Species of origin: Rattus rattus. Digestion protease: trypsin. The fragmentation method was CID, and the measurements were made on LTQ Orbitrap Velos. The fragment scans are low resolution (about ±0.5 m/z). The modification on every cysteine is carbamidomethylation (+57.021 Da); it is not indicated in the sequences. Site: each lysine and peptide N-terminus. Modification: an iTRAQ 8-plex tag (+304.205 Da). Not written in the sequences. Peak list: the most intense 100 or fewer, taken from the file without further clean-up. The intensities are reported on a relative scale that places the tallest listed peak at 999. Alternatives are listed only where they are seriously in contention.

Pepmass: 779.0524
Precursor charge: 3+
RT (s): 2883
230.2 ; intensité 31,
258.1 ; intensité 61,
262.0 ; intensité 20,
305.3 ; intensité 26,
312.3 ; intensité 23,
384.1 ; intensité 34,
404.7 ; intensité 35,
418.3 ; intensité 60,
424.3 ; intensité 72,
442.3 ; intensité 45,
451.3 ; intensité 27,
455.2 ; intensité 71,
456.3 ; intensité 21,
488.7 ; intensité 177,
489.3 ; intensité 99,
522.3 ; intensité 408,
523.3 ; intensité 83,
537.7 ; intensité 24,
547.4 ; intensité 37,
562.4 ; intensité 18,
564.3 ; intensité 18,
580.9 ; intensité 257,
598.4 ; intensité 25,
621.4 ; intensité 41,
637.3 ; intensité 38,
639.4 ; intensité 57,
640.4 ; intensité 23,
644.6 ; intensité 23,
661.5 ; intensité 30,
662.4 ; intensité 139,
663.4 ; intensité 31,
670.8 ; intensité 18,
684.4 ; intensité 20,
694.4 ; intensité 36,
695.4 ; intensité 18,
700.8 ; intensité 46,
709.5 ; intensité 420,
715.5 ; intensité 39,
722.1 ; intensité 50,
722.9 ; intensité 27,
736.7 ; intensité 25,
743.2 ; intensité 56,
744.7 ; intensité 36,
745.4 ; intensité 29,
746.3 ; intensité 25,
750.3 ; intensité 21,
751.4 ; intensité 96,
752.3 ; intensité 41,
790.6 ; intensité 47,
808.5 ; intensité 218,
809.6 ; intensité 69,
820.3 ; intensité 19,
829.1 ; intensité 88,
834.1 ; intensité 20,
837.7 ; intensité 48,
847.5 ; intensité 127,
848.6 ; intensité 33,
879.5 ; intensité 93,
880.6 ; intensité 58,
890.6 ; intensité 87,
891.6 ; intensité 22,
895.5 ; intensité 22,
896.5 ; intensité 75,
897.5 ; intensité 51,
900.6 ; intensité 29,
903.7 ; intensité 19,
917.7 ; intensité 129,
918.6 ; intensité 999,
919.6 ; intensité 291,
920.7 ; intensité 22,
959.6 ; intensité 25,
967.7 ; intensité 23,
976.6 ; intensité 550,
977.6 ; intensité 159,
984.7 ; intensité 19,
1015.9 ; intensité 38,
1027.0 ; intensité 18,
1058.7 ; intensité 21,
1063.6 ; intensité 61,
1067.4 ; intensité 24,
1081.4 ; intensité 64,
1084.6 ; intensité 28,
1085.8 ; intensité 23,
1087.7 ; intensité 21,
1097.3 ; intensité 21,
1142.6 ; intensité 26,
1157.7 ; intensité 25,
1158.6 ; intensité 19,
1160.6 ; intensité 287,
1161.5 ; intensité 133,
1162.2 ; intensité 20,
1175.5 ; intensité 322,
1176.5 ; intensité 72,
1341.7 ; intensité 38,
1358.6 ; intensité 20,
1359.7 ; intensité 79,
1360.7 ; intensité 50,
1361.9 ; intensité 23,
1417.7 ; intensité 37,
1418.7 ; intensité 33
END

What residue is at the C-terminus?
R (arginine).

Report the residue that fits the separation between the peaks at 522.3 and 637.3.
The gap equals 115.0 and corresponds to aspartate (D), which has a residue mass of 115.0.

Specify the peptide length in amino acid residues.
Length: 20 residues.

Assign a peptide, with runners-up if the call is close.
1) LEDQGAPCPSPAGGGDPLHR [firm, 99%]

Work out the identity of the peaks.
y2 (312.3) | y4 (522.3) | y5 (637.3) | y6 (694.4) | y7 (751.4) | y8 (808.5) | y9 (879.5) | y10 (976.6) | y10^2 (488.7) | y11 (1063.6) | y12 (1160.6) | y12^2 (580.9) | y14 (1417.7) | y14^2 (709.5) | b1 (418.3) | b2 (547.4) | b3 (662.4) | b4 (790.6) | b5 (847.5) | b6 (918.6) | b8 (1175.5) | b10 (1359.7) | b10-18 (1341.7) | a6 (890.6) | y4 isotope (523.3) | b3 isotope (663.4) | y6 isotope (695.4) | y7 isotope (752.3) | y8 isotope (809.6) | b5 isotope (848.6) | y9 isotope (880.6) | b6 isotope (919.6) | y10 isotope (977.6) | y12 isotope (1161.5) | b8 isotope (1176.5) | b10 isotope (1360.7) | y14 isotope (1418.7)